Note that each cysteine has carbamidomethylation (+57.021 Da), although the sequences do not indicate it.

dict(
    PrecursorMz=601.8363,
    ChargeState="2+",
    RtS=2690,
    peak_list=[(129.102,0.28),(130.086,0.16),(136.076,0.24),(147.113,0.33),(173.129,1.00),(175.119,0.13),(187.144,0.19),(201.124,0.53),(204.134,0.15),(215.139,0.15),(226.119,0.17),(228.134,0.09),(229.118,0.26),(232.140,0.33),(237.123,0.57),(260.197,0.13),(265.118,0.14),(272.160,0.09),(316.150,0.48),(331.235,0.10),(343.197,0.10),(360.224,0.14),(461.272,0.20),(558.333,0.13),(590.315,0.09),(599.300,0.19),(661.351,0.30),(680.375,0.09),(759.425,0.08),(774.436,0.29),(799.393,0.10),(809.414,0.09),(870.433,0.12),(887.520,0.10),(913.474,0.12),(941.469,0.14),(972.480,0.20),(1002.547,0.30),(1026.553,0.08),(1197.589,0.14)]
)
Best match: TVDILAETGVGK (confident, 99%)
Molecular formula: C52H91N13O19 | Calculated monoisotopic mass: 1201.6554 Da | Cleavages seen: 9 of 11 | Protein's organism: Homo sapiens | Residues whose order the peaks leave open: T1-V2, G9-V10
Peak identities:
y1-H2O	129.102
y1-NH3	130.086
y1	147.113
a2	173.129
b2	201.124
y2	204.134
int DI	229.118
b3	316.150
y4-NH3	343.197
y4	360.224
y5	461.272
y6	590.315
y7	661.351
y8	774.436
y9	887.520
y10	1002.547

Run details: Sampled organism(s): Homo sapiens. Experimental condition: clinical group: histologically normal; time: adult; material: monocytes; extract: basic reversed-phase peptide fractionation; method: basic reversed-phase fractionation, LTQ Orbitrap Elite; fraction: 08. These are HCD spectra.